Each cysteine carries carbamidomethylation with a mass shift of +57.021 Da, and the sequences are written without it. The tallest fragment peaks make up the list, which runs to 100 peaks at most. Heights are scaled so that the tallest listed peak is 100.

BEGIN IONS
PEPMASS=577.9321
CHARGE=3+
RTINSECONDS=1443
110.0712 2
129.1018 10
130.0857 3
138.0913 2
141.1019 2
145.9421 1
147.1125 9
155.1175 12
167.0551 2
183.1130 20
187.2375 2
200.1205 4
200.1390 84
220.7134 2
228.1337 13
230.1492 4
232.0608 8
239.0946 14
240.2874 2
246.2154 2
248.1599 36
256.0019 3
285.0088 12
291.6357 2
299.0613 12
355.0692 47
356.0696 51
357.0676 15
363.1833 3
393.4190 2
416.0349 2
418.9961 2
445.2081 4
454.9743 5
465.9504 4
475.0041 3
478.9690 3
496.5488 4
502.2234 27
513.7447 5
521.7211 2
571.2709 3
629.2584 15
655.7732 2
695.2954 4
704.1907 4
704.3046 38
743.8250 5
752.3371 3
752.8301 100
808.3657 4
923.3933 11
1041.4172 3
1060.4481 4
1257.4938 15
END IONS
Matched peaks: imm. H 110.0712, y1-H2O 129.1018, y1-NH3 130.0857, y1 147.1125, a2 200.1390, b2 228.1337, y2-H2O 230.1492, y2 248.1599, y3 363.1833, int. PPSY 445.2081, y13+++ 502.2234, y9-H2O++ 521.7211, y11++ 655.7732, y12-H2O++ 695.2954, y12++ 704.3046, y13-H2O++ 743.8250, y13++ 752.8301, y7 808.3657, y8 923.3933, y9 1060.4481
Candidate: NLPPSYHN[Deamidated]ETNTDTK, 95%
Elemental formula: C73H110N20O29
Matched intensity: 56%
Bonds covered: 9 of 14
Taxon: Homo sapiens
Residues whose order the peaks leave open: N1-L2, S5-Y6, E9-T12

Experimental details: Sample: Homo sapiens. Fragmentation method: HCD.